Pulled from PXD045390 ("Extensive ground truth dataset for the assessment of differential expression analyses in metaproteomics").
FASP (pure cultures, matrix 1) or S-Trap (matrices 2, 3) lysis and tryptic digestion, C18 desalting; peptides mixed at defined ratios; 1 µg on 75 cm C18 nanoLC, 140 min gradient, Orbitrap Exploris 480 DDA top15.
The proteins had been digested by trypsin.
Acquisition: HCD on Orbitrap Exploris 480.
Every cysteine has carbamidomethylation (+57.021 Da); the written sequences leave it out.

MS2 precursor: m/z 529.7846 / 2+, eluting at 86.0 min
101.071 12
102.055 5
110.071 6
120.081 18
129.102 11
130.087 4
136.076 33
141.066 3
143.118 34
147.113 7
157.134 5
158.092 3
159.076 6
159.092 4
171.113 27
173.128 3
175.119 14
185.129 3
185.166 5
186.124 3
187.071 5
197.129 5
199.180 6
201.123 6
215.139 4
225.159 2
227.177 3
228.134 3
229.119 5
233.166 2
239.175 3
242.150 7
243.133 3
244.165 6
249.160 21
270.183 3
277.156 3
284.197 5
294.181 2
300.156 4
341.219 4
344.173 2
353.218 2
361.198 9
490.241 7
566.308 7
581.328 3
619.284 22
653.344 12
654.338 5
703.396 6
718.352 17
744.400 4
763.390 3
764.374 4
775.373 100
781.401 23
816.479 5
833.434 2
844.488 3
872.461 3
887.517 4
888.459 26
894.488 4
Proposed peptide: GLIGVEEWR, 0.99
Mods: none
Theoretical neutral mass: 1057.5556 Da
Share of listed intensity explained: 52%
Bonds covered: 7 of 8
Neutral mass: 1057.555 Da
Order not shown by the fragments: G1-L2
Fragment assignments:
101.071 12 ?
102.055 5 immonium E
110.071 6 ?
120.081 18 ?
129.102 11 ?
130.087 4 ?
136.076 33 ?
141.066 3 ?
143.118 34 a2
147.113 7 ?
157.134 5 ?
158.092 3 y1-NH3
159.076 6 ?
159.092 4 immonium W
171.113 27 b2
173.128 3 ?
175.119 14 y1
185.129 3 ?
185.166 5 ?
186.124 3 ?
187.071 5 ?
197.129 5 ?
199.180 6 internal-LI-CO
201.123 6 internal-VE-CO
215.139 4 ?
225.159 2 ?
227.177 3 internal-LI
228.134 3 ?
229.119 5 internal-VE
233.166 2 ?
239.175 3 ?
242.150 7 ?
243.133 3 ?
244.165 6 ?
249.160 21 ?
270.183 3 internal-IGV
277.156 3 ?
284.197 5 b3
294.181 2 ?
300.156 4 ?
341.219 4 b4
344.173 2 y2-NH3
353.218 2 ?
361.198 9 y2
490.241 7 y3
566.308 7 ?
581.328 3 ?
619.284 22 y4
653.344 12 ?
654.338 5 ?
703.396 6 ?
718.352 17 y5
744.400 4 ?
763.390 3 ?
764.374 4 ?
775.373 100 y6
781.401 23 ?
816.479 5 ?
833.434 2 ?
844.488 3 ?
872.461 3 ?
887.517 4 ?
888.459 26 y7
894.488 4 ?